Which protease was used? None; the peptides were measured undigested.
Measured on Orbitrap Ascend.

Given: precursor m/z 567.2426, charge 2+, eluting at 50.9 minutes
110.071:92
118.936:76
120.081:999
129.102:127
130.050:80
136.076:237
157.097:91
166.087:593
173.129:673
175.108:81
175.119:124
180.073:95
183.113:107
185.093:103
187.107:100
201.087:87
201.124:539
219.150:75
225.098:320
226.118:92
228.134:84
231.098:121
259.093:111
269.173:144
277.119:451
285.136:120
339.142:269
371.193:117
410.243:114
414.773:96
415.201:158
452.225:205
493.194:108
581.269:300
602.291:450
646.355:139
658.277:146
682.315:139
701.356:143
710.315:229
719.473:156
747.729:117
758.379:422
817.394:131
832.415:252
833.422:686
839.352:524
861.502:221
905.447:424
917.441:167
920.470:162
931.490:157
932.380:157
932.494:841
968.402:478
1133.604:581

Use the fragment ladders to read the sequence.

With a charge of 2+, the precursor at m/z 567.2426 amounts to 1132.471 Da as a neutral molecule.

b-ion ladder, read starting at the N-terminus, from a single proton (1.007):
b2 225.098: +224.091 = tentatively H + S, order unknown
b3 339.142: +114.044 = N
b4 452.225: +113.083 = L/I
b5 581.269: +129.044 = E
b6 710.315: +129.046 = E
b7 839.352: +129.037 = E
b8 968.402: +129.050 = E
End of the b ladder to MH+ - H2O: 147.07 = F

Partial sequence: [224.091 Da]NLEEEEF. Any L could be I.

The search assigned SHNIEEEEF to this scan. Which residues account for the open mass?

SH weighs 224.091, for the gap of 224.091.
The whole peptide comes to 1132.467 Da, against 1132.471 measured.

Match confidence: near certain, 99%
Assigned peaks:
* 120.081 = imm. F
* 166.087 = y1
* 839.352 = b7
* 968.402 = b8
* 277.119 = y2-H2O
* 225.098 = b2
* 581.269 = b5
* 339.142 = b3
* 710.315 = b6
* 452.225 = b4
* 682.315 = a6
* 110.071 = imm. H